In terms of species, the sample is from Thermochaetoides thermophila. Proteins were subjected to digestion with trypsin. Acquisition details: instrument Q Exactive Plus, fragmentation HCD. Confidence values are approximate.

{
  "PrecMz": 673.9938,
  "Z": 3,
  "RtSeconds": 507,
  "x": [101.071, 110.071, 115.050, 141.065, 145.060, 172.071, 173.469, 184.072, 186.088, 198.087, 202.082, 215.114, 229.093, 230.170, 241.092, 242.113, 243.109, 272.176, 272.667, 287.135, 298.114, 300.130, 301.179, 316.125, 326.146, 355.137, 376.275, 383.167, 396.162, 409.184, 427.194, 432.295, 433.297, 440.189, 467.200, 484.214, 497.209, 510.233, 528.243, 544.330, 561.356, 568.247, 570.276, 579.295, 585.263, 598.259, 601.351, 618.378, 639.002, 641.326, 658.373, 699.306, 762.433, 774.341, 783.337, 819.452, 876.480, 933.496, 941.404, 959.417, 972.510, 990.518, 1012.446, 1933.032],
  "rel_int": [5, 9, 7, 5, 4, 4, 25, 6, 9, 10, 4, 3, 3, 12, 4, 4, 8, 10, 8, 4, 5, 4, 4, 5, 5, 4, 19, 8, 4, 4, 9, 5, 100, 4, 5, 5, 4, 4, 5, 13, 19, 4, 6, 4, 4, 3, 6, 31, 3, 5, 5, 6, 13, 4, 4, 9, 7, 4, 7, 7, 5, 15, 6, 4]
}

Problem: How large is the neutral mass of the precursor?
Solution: Mass (neutral) 2018.960 Da, computed as (m/z − 1.00728) × 3.

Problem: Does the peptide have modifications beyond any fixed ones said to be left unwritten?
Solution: Yes, the following: a TMT 6/10/11-plex tag on K25.

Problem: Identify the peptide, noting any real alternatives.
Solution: GTGAGTTGGGGAGGAGGGGSGGQGK[TMT6plex]
Probability correct: 99%

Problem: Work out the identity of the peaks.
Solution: imm(Q) at 101.071, int. GG at 115.050, b2-H2O+ at 141.065, int. GS at 145.060, int. GGG at 172.071, int. GGS-H2O at 184.072, int. GQ at 186.088, b3-H2O+ at 198.087, int. GGS at 202.082, int. GGGG at 229.093, whole tag at 230.170, int. GGQ at 243.109, y3-NH3++ at 272.667, b4+ at 287.135, int. GGQG at 300.130, y4-NH3++ at 301.179, b5-H2O+ at 326.146, y1+ at 376.275, b6-H2O+ at 427.194, y2+ at 433.297, b7-H2O+ at 528.243, y3-NH3+ at 544.330, y3+ at 561.356, y13-H2O++ at 579.295, b8-H2O+ at 585.263, y4-NH3+ at 601.351, y4+ at 618.378, y5-NH3+ at 658.373, b10-H2O+ at 699.306, y6+ at 762.433, b11+ at 774.341, y7+ at 819.452, y8+ at 876.480, y9+ at 933.496, b14-H2O+ at 941.404, b14+ at 959.417, y10-H2O+ at 972.510, y10+ at 990.518, b15-H2O+ at 1012.446